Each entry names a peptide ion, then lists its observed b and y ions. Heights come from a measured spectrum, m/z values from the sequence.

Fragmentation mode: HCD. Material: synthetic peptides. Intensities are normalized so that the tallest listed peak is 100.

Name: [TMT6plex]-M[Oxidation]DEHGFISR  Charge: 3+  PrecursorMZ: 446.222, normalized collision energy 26
175.119   8 y1
262.151   7 y2
358.696   26 y6++
375.235   18 y3
379.671   24 b4++
408.181   18 b5++
423.217   39 y7++
480.730   2 y8++
481.716   6 b6++
492.233   37 b2
522.303   23 y4
538.258   2 b7++
579.325   100 y5
581.774   1 b8++
621.275   24 b3
716.384   4 y6

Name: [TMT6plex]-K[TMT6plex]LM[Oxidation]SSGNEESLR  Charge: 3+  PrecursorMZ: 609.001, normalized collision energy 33
175.119   100 y1
294.218   57 b1++
350.760   57 b2++
375.235   86 y3
424.277   29 b3++
467.793   14 b4++
504.278   57 y4
511.309   14 b5++
596.842   29 b7++
661.363   71 b8++
725.884   57 b9++
769.400   57 b10++
825.942   14 b11++
891.417   29 y8
978.449   29 y9

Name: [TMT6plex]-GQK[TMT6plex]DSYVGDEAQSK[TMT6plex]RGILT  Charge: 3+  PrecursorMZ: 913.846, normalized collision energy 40
120.066   3 y1
287.192   32 b1
415.250   27 b2
444.271   100 b4++
458.811   3 y6++
487.787   30 b5++
559.356   12 y5
569.319   31 b6++
601.875   18 y9++
618.853   13 b7++
647.364   7 b8++
666.396   26 y10++
704.877   41 b9++
769.399   18 b10++
772.508   11 b3
804.917   5 b11++
887.535   53 b4
927.002   4 y15++
974.567   11 b5
1003.646   6 y7
1137.630   11 b6
1202.742   13 y9
1331.784   17 y10
1408.747   15 b9
1446.811   5 y11
1503.833   8 y12

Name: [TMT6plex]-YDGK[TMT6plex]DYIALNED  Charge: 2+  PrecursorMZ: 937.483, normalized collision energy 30
263.087   2 y2
377.130   7 y3
393.234   9 b1
490.214   3 y4
508.260   51 b2
561.251   3 y5
565.282   1 b3
600.819   28 b6++
657.361   66 b7++
692.879   100 b8++
749.421   69 b9++
806.443   66 b10++
837.399   4 y7
870.964   54 b11++
922.540   2 b4
1037.567   16 b5
1200.630   5 b6
1313.714   9 b7
1366.705   16 y10
1384.751   6 b8
1481.732   2 y11
1497.835   2 b9

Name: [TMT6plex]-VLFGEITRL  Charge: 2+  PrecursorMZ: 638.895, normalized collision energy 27
132.102   3 y1
288.203   3 y2
329.239   100 b1
389.251   8 y3
442.323   34 b2
502.335   50 y4
573.348   74 b8++
589.391   18 b3
646.413   4 b4
688.399   14 y6
775.455   34 b5
835.467   17 y7
888.539   16 b6
948.551   28 y8
989.587   7 b7

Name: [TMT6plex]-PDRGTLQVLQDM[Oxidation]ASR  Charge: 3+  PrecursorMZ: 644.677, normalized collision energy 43
175.119   61 y1
262.151   15 y2
299.679   8 b3++
328.190   2 b4++
333.188   22 y3
378.714   8 b5++
435.256   14 b6++
442.250   24 b2
480.223   6 y4
499.285   100 b7++
548.819   41 b8++
595.250   2 y5
598.351   2 b3
605.361   21 b9++
669.391   11 b10++
723.309   1 y6
726.904   24 b11++
756.420   3 b5
836.393   1 y7
869.504   6 b6
997.563   10 b7
1096.631   4 b8
1209.715   2 b9

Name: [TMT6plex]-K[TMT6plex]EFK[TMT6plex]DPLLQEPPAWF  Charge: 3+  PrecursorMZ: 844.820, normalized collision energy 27
166.086   3 y1
352.166   12 y2
520.255   5 y4
610.902   1 b4++
617.308   49 y5
668.416   37 b5++
773.484   8 b7++
830.026   13 b8++
894.055   23 b9++
958.577   100 b10++
1007.103   7 b11++
1055.629   1 b12++
1091.148   33 b13++
1197.630   2 y10
1335.824   2 b5

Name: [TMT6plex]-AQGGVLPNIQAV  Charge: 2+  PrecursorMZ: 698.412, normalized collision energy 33
118.086   4 y1
189.123   2 y2
301.207   1 b1
317.182   5 y3
429.266   2 b2
430.266   1 y4
543.309   4 b4
641.362   7 y6
642.377   37 b5
754.446   4 y7
755.461   100 b6
966.557   25 b8
967.557   9 y10
1079.641   10 b9

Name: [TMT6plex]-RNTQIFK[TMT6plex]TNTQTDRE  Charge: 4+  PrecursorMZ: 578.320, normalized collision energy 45
148.060   6 y1
193.639   20 b1++
250.661   12 b2++
301.185   11 b3++
304.162   100 y2
365.214   56 b4++
386.271   17 b1
419.188   9 y3
421.756   22 b5++
449.615   16 b7+++
483.298   31 b8+++
495.290   16 b6++
500.314   3 b2
520.236   27 y4
521.312   30 b9+++
554.995   14 b10+++
597.681   10 b11+++
601.362   27 b3
648.295   18 y5
661.349   18 y9++
669.706   20 b13+++
673.919   6 b7++
724.443   4 b8++
729.421   18 b4
734.883   22 y10++
749.342   21 y6
781.464   8 b9++
791.425   7 y11++
842.505   8 b5
863.385   16 y7
964.433   22 y8
989.573   9 b6

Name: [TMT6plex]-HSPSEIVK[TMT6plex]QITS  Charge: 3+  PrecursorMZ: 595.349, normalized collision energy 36
106.050   1 y1
207.098   15 y2
227.634   3 b2++
276.161   2 b3++
319.677   19 b4++
320.182   5 y3
367.229   18 b1
384.198   100 b5++
440.740   47 b6++
454.261   33 b2
490.274   6 b7++
638.346   8 b4
668.903   59 b8++
732.932   47 b9++
767.389   59 b5
789.474   7 b10++
805.498   22 y5
880.473   16 b6
904.567   12 y6
979.541   2 b7
1017.651   2 y7